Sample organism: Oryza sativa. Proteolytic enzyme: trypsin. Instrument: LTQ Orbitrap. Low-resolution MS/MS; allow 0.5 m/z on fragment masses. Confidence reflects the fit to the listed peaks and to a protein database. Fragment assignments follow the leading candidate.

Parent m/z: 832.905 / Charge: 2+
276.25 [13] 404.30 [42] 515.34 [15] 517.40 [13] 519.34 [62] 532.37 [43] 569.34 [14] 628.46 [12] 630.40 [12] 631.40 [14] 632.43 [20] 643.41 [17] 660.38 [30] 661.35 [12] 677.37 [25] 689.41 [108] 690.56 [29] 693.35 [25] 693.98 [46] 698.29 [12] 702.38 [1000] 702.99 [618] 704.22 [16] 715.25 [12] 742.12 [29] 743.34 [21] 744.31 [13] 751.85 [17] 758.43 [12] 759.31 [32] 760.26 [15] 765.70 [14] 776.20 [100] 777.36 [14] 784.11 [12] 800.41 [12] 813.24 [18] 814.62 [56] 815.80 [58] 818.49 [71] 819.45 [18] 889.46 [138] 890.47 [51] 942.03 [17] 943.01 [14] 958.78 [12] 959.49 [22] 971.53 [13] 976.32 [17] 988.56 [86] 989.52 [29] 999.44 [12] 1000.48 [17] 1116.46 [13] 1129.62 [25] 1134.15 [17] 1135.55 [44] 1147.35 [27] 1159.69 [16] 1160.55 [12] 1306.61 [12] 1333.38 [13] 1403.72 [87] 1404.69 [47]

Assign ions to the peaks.
y2: 276.25
y3: 404.30
y4: 519.34
y5: 632.43
y6: 689.41
y7: 818.49
y8: 889.46
y9: 988.56
y10: 1135.55
y13: 1403.72
y13^2: 702.38
y14^2: 776.20
b6: 677.37
y13-H2O^2: 693.35
b6-NH3: 660.38
b7-NH3: 759.31
b9-NH3: 959.49
b11-NH3: 1129.62
b6-NH3+i: 661.35
y6+i: 690.56
b7-NH3+i: 760.26
y8+i: 890.47
y9+i: 989.52
y13+i: 1404.69

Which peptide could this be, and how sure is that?
NFPGNFVAEGLDQTR
Conf.: confident, 99%

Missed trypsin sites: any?
None were missed.

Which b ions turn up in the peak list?
b6.